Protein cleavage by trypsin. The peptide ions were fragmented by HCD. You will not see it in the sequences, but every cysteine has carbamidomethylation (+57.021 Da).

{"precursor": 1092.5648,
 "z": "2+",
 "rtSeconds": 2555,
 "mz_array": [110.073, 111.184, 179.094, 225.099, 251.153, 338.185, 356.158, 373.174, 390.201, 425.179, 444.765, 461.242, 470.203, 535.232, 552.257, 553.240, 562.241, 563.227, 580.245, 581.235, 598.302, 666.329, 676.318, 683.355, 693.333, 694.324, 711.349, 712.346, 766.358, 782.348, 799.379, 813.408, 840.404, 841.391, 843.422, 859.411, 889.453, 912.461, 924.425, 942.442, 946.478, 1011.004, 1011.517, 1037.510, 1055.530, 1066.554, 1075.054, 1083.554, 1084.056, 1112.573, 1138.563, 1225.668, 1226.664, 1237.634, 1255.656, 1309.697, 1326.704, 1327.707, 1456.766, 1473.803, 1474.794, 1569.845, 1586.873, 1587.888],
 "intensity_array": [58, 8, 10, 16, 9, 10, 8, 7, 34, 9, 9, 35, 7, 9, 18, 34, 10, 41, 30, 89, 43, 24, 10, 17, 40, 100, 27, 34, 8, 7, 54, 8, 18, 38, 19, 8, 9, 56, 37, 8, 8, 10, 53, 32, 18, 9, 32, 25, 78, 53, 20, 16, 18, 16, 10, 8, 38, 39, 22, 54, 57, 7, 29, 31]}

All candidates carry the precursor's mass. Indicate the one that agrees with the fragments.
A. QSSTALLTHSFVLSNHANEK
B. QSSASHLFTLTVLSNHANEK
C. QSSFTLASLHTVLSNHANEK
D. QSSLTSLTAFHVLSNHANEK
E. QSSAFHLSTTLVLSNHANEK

Selected: B, QSSASHLFTLTVLSNHANEK. Number of matched b and y ions: 7 for A, 11 for B, 8 for C, 8 for D and 9 for E.

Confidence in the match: 99%
Annotated peaks: 110.073 (immonium H) | 225.099 (internal SH) | 251.153 (internal HL) | 338.185 (internal SHL) | 356.158 (b(4)-H2O) | 373.174 (y(3)-NH3) | 390.201 (y(3)) | 461.242 (y(4)) | 580.245 (b(6)-H2O) | 581.235 (b(6)-NH3) | 598.302 (y(5)) | 683.355 (a(7)) | 693.333 (b(7)-H2O) | 694.324 (b(7)-NH3) | 711.349 (b(7)) | 712.346 (y(6)) | 782.348 (y(7)-NH3) | 799.379 (y(7)) | 840.404 (b(8)-H2O) | 841.391 (b(8)-NH3) | 889.453 (b(17)-NH3 2+) | 912.461 (y(8)) | 942.442 (b(9)-NH3) | 946.478 (b(18)-NH3 2+) | 1011.004 (b(19)-NH3 2+) | 1055.530 (b(10)-NH3) | 1083.554 (prec-H2O 2+) | 1084.056 (prec-NH3 2+) | 1112.573 (y(10)) | 1225.668 (y(11)) | 1226.664 (y(11) iso1) | 1255.656 (b(12)-NH3) | 1309.697 (y(12)-NH3) | 1326.704 (y(12)) | 1327.707 (y(12) iso1) | 1456.766 (y(13)-NH3) | 1473.803 (y(13)) | 1474.794 (y(13) iso1) | 1569.845 (y(14)-NH3) | 1586.873 (y(14)) | 1587.888 (y(14) iso1)